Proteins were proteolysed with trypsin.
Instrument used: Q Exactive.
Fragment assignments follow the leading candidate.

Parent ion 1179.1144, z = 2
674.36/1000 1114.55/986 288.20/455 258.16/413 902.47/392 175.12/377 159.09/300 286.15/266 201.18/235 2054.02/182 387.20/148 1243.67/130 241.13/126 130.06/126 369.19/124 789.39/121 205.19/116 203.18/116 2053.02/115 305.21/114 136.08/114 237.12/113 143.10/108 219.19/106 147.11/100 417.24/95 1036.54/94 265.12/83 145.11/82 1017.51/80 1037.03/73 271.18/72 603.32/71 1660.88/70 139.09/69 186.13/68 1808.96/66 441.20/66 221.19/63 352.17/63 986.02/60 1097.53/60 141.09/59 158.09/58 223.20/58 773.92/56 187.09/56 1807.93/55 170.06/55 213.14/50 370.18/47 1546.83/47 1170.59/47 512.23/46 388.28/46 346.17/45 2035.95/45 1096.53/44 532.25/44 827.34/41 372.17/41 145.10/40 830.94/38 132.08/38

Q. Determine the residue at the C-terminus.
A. Arginine, written R.

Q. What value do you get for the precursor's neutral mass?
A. It comes to 2356.214 Da, via (m/z − 1.00728) × 2.

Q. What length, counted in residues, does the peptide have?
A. The peptide has 16 residues.

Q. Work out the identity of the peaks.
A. y(1) +R = 175.12, y(2) +L = 288.20, y(3) +E = 417.24, y(4) +W = 603.32, y(5) +A = 674.36, y(6) +D = 789.39, y(7) +I = 902.47, y(8) +D = 1017.51, y(9) +P = 1114.55, y(10) +K(+304.21) = 1546.83, y(10)^2 = 773.92, y(11) +N = 1660.88, y(11)^2 = 830.94, y(12) +F = 1807.93, y(13)^2 +Y = 986.02, y(14)^2 +T = 1036.54, b(2) +WV = 286.15, b(3) +T = 387.20, b(7) = 1243.67, y(1)-NH3 = 158.09, y(2)-NH3 = 271.18, y(9)-H2O = 1096.53, y(9)-NH3 = 1097.53, b(3)-H2O = 369.19, b(4)-H2O = 532.25, b(14)-NH3 = 2053.02, a(2) = 258.16, p-NH3^2 = 1170.59, internal TY-CO = 237.12, internal TY = 265.12, internal PDID = 441.20, internal PDIDA = 512.23, imm Y = 136.08, imm W = 159.09, b(14)-NH3+i = 2054.02

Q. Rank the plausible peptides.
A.
1. WVTYFNK(+304.21)PDIDAWELR: 99%